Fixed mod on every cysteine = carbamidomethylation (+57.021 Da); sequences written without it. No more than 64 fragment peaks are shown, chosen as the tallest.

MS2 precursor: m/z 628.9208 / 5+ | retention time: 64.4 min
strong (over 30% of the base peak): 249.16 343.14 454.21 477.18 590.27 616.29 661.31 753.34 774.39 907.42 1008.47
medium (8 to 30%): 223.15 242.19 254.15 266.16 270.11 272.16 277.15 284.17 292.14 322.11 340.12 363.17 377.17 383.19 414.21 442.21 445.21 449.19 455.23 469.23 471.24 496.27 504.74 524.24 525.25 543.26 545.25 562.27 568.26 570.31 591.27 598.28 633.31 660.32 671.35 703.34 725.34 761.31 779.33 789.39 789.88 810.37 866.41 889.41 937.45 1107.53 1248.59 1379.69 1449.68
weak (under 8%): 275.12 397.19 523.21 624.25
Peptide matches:
- ALSDHHIYLEGTLLKPNMVTPGHACTHK 0.99
Chemical formula: C138H218N40O40S2
Calculated monoisotopic mass: 3139.5695 Da
Mass error: -0.6 ppm
Matched intensity: 78%
Backbone bonds with an ion: 15 of 27
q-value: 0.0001
Source protein: Fructose-bisphosphate aldolase (ALDOA, A0ABI7ZTN8)
Taxon: Felis catus
Observed mass: 3139.568 Da
Residues the ladder does not order: A1-S3, D4-H5, L9-L14, P16-M18, C25-T26, H27-K28
Identified fragments: 242.19 int. LK, 249.16 int. IY-28, 254.15 b3-18, 266.16 y2-18, 272.16 b3, 275.12 int. HH, 277.15 int. IY, 284.17 y2, 292.14 int. PGH, 322.11 int. SDH-18, 340.12 int. SDH, 343.14 int. PNM, 377.17 y6(2+), 414.21 int. HIY, 442.21 int. PNMV, 445.21 y8-18(2+), 454.21 y8(2+), 469.23 b8(2+), 471.24 int. KPNM, 477.18 int. SDHH, 504.74 y9(2+), 523.21 int. PGHAC, 524.24 b5, 543.26 int. PNMVT, 545.25 y4, 598.28 y5-18, 616.29 y5, 624.25 int. PGHACT, 633.31 a6, 660.32 b12-18(2+), 661.31 b6, 725.34 y13(2+), 753.34 y6, 774.39 b7, 789.39 y14(2+), 789.88 y14(2+) isotope, 810.37 y7, 889.41 y8-18, 907.42 y8, 937.45 b8, 1008.47 y9, 1107.53 y10, 1449.68 y13

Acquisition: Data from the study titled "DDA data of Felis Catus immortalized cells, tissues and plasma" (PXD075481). This one is from Felis catus. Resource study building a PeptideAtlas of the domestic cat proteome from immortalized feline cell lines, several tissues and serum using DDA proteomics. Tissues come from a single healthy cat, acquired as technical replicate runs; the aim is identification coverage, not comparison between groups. Experimental condition: material: brain tissue; health: healthy. Peptides were produced with trypsin as the protease. Note that the data were acquired on Q Exactive HF with HCD fragmentation.